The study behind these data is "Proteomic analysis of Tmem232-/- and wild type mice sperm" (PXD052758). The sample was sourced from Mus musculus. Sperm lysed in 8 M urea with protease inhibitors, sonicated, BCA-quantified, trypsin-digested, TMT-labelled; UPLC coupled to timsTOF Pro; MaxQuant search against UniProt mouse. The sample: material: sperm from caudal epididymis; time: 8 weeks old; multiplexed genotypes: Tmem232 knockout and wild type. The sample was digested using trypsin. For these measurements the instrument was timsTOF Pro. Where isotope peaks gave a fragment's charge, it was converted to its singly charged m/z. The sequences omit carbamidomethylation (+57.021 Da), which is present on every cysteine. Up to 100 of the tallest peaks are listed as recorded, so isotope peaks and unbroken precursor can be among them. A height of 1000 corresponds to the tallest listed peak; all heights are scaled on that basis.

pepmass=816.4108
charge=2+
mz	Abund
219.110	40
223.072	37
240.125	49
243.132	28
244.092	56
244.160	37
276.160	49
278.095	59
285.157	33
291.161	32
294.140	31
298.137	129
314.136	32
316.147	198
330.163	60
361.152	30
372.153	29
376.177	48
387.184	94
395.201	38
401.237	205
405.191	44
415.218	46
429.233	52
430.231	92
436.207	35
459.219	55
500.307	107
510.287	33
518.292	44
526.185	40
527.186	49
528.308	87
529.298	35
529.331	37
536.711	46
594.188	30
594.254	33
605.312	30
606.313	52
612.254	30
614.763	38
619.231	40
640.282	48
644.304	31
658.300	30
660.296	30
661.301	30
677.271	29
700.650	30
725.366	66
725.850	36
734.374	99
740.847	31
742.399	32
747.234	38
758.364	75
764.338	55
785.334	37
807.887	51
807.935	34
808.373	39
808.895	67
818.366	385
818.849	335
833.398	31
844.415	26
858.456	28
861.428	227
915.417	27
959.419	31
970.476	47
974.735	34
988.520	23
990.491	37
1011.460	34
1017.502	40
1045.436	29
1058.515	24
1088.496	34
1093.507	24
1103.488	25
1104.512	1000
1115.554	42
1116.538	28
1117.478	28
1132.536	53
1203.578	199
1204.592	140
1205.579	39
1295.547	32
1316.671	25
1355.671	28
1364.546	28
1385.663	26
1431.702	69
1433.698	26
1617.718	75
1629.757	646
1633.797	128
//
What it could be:
- VTDLVN[Deamidated]QQQSLEEK (75%)
- VTDLVNQ[Deamidated]QQSLEEK (25%)
Same sequence; the site is what is uncertain.
From protein: Outer dense fiber protein 2 (Odf2, A3KGV1) | Protein positions: 469-482
Annotated peaks, taking the likeliest candidate:
276.160,y(2)
298.137,b(3)-18
316.147,b(3)
330.163,int(TDL)
372.153,int(N[Deamidated]QQ)
387.184,y(3)-18
401.237,a(4)
405.191,y(3)
429.233,b(4)
500.307,a(5)
510.287,b(5)-18
518.292,y(4)
528.308,b(5)
605.312,y(5)
758.364,y(13)-17(2+)
807.887,parent-17(2+)
844.415,y(7)-17
861.428,y(7)
1104.512,y(9)
1203.578,y(10)
1316.671,y(11)
1431.702,y(12)